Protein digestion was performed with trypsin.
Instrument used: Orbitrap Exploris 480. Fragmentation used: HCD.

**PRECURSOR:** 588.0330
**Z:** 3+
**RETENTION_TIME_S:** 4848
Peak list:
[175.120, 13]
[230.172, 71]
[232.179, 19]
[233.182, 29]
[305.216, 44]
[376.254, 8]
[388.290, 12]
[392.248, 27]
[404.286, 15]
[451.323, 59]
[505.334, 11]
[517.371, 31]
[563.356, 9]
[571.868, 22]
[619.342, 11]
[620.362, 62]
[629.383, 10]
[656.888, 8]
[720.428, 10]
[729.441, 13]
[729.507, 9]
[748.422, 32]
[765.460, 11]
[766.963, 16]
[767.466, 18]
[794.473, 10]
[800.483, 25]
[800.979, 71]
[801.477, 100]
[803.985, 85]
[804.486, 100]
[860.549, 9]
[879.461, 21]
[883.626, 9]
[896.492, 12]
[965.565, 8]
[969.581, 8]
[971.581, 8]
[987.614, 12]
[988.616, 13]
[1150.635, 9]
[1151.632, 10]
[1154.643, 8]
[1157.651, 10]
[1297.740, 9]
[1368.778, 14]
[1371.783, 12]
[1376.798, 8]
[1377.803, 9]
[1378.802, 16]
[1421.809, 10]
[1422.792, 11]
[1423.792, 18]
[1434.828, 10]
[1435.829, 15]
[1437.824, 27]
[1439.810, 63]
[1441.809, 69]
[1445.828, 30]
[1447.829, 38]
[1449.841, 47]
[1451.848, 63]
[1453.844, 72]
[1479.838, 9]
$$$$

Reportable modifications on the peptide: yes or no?
Yes. What should be reported: a TMTpro tag on the N-terminus, a TMTpro tag on K6 and a TMTpro tag on K7.

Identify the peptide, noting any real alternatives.
[+304.2071]-SLDQMK[+304.2071]K[+304.2071]
Conf.: 99%

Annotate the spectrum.
- 620.362: b3
- 451.323: y1
- 305.216: intact tag
- 748.422: b4
- 392.248: b1
- 571.868: y4^2+
- 879.461: b5
- 505.334: b2
- 629.383: y5^2+
- 720.428: a4
- 883.626: y2
- 563.356: y4-NH3^2+

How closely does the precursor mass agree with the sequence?
That is an error of +7.5 ppm, since the calculated m/z is 588.0286.

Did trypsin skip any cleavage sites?
1: after K6.

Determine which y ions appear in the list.
y1, y2, y4 and y5.